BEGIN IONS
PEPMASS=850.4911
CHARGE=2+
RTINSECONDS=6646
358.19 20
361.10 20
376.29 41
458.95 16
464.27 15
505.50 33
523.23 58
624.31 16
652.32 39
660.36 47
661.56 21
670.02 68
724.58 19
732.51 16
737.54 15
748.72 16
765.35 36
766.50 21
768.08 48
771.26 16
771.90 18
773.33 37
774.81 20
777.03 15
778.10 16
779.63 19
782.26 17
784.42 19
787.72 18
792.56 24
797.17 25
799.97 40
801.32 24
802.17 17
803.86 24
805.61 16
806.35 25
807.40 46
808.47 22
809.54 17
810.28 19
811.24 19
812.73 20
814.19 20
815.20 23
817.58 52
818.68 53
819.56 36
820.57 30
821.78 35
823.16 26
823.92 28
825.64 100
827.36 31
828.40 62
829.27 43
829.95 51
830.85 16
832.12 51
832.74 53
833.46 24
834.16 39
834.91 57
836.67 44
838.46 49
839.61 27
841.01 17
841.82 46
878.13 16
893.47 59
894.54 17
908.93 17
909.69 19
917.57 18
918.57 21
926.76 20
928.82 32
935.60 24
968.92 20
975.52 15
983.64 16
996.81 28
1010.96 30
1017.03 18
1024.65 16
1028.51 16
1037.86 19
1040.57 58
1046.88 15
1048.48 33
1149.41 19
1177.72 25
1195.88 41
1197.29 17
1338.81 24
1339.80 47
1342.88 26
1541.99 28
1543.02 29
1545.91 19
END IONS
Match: [TMT6plex]-QFFLQFHFK[TMT6plex] 99%
Modified residues: a TMT 6/10/11-plex tag on the N-terminus and a TMT 6/10/11-plex tag on K9; Calculated mass: 1698.9652 Da; Precursor mass error: +1.5 ppm; Share of listed intensity explained: 20%; Cleavages seen: 7 of 8; Protein: Splicing factor 3A subunit 2 (SF3A2, Q15428); Protein positions: 205-213; Measured neutral mass: 1698.968 Da; Stretches of unproven order: none
Annotated peaks: y1 = 376.29, y2 = 523.23, y3 = 660.36, y4 = 807.40, y5 = 935.60, y6 = 1048.48, b1 = 358.19, b3 = 652.32, b4 = 765.35, b5 = 893.47, b6 = 1040.57, a3 = 624.31, p-H2O(2+) = 841.82, b4 isotope = 766.50, y4 isotope = 808.47, b5 isotope = 894.54

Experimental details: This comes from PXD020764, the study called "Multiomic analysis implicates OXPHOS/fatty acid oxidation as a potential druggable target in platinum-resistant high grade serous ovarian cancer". The sample material stems from Homo sapiens. The sample: material: cells; health: high grade serous ovarian cancer; extract: acetyl-lysine peptide enrichment (acetylome); multiplexed conditions: cell line pairs (platinum-sensitive and resistant), carboplatin 8 h, 24 h or vehicle, plus bridge channel. Cleaved with trypsin. Instrument: Orbitrap Fusion, CID. Fragments were measured at unit resolution, so match them within 0.5 m/z.